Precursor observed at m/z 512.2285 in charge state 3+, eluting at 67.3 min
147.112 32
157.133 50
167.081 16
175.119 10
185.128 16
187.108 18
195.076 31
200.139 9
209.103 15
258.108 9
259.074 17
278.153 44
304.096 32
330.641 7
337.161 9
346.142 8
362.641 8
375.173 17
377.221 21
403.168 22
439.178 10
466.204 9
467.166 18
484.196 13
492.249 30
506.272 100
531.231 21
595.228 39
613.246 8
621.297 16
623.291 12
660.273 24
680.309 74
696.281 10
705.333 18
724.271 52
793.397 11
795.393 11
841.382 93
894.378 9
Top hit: EM[+15.9949]AHQELGMDVMK (confident, 99%)
Theoretical neutral mass: 1533.6626 Da
Mass error: +0.7 ppm
Cleavages seen: 8 of 12
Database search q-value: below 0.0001
Protein: Translation initiation factor IF-3 (infC, Q6MMK9)
Location: 102-114
Taxon: Bdellovibrio bacteriovorus
Precursor neutral mass: 1533.664 Da
Residues the ladder does not order: E1-Q5
Fragment assignments:
147.112 32 y1
157.133 50 unassigned
167.081 16 unassigned
175.119 10 unassigned
185.128 16 unassigned
187.108 18 unassigned
195.076 31 unassigned
200.139 9 unassigned
209.103 15 int AH
258.108 9 int QE
259.074 17 b2-H2O
278.153 44 y2
304.096 32 int GMD
330.641 7 unassigned
337.161 9 int AHQ
346.142 8 int MDV
362.641 8 b6-H2O^2
375.173 17 unassigned
377.221 21 y3
403.168 22 unassigned
439.178 10 unassigned
466.204 9 int AHQE
467.166 18 b4-H2O
484.196 13 int M[+15.9949]AHQ
492.249 30 y4
506.272 100 unassigned
531.231 21 unassigned
595.228 39 b5-H2O
613.246 8 b5
621.297 16 unassigned
623.291 12 y5
660.273 24 unassigned
680.309 74 y6
696.281 10 unassigned
705.333 18 unassigned
724.271 52 b6-H2O
793.397 11 y7
795.393 11 unassigned
841.382 93 unassigned
894.378 9 b8-H2O

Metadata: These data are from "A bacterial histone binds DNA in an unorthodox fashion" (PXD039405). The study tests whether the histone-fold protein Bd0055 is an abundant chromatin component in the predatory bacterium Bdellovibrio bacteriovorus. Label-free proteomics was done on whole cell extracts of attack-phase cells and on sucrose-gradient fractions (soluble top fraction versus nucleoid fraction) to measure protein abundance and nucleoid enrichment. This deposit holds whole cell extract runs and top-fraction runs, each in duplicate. Experimental condition: organism: Bdellovibrio bacteriovorus; material: cells; extract: whole cell extract; method: Q Exactive, HCD, 120 min gradient. Proteins were cut into peptides with trypsin. The fragmentation method was HCD.